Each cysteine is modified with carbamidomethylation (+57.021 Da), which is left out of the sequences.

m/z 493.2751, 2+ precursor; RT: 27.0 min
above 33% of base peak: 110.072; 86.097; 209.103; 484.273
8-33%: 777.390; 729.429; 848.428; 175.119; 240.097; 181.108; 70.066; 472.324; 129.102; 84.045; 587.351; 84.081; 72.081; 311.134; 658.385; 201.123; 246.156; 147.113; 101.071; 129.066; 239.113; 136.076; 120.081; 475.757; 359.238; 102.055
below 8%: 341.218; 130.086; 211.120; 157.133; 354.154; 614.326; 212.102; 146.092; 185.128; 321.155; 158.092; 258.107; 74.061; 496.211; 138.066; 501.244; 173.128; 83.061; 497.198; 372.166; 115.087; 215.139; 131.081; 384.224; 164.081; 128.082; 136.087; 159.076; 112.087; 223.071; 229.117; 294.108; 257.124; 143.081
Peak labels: 175.119 y1 +R, 246.156 y2 +A, 359.238 y3 +I, 472.324 y4 +L, 587.351 y5 +D, 658.385 y6 +A, 729.429 y7 +A, 257.124 b2 +QQ, 158.092 y1-NH3, 239.113 b2-H2O, 240.097 b2-NH3, 311.134 b3-NH3, 496.211 b5-H2O, 497.198 b5-NH3, 101.071 a1, 484.273 p-H2O²⁺, 258.107 AAD internal, 84.045 imm. Q-NH3, 86.097 imm. L/I, 112.087 imm. R-NH3
Peptide: QQAADLIAR
Estimated probability: 99%
PTMs: none | Share of listed intensity explained: 39% | Bond coverage: 7 of 8 | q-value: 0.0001 | Source protein: Putative U2 small nuclear ribonucleoprotein family protein (TGGT1_205010, S7UUF2) | Order not shown by the fragments: none
Probably mixed in: HAYIYYR (2+, m/z 493.25): 209.103 b2, 372.166 b3, 501.244 y3, 614.326 y4, 777.390 y5, 848.428 y6

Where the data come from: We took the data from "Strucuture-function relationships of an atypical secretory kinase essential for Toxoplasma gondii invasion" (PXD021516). Source organism: Toxoplasma gondii GT1. Enzyme: trypsin. Which instrument? Q Exactive Plus.